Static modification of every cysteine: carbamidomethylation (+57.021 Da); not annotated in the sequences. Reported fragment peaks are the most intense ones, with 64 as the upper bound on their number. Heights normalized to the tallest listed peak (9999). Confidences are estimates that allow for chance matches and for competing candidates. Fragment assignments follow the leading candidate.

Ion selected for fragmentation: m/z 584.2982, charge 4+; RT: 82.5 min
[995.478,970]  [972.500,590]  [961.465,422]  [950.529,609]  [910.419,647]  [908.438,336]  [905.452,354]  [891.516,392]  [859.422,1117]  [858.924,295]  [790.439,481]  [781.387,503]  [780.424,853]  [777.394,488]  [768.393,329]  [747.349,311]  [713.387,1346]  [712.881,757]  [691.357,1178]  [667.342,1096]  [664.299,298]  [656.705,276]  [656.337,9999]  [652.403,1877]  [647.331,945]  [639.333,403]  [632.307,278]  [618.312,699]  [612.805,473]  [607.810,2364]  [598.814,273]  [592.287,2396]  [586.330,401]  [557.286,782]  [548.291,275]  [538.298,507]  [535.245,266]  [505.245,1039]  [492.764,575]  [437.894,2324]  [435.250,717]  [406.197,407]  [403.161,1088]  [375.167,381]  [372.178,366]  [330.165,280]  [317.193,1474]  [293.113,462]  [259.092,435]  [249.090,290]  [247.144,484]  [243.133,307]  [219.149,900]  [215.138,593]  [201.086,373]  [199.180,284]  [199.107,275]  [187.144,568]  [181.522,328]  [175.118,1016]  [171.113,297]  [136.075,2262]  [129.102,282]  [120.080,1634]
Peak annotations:
175.118  y1+ +R
317.193  y3+ +AA
713.387  y7+
435.250  y8++ +R
492.764  y9++ +D
557.286  y10++ +E
607.810  y11++ +T
656.337  y12++ +P
437.894  y12+++
712.881  y13++ +L
777.394  y14++ +E
858.924  y15++ +Y
247.144  b2+ +FV
618.312  b5+ +EEL
910.419  b7+ +YE
647.331  y12-H2O++
768.393  y14-H2O++
219.149  a2+
171.113  internal PT-CO
199.107  internal PT
215.138  internal EL-CO
243.133  internal EL
259.092  internal EE
293.113  internal YE
372.178  internal EEL
406.197  internal ELY
120.080  imm. F
136.075  imm. Y
Likeliest peptide: FVEELYELPTEDRPLADAAR, probability 99%
Mass error: +4.2 ppm; Explained intensity: 60%; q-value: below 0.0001; Protein: Rhoptry protein ROP7 (ROP7, A0A125YN32); Species: Toxoplasma gondii; Order not fixed by the main ion series: F1-V2, E3-L5, P14-D17

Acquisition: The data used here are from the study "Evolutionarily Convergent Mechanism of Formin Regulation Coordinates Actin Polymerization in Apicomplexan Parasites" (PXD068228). The material is from Toxoplasma gondii ME49. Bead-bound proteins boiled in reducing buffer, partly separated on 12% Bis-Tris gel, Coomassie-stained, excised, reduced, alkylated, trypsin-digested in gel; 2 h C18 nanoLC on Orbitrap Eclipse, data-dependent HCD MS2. Experimental condition: strain: ME49; extract: in-gel tryptic digest. Protease used: trypsin. What were the spectra measured on? Orbitrap Eclipse.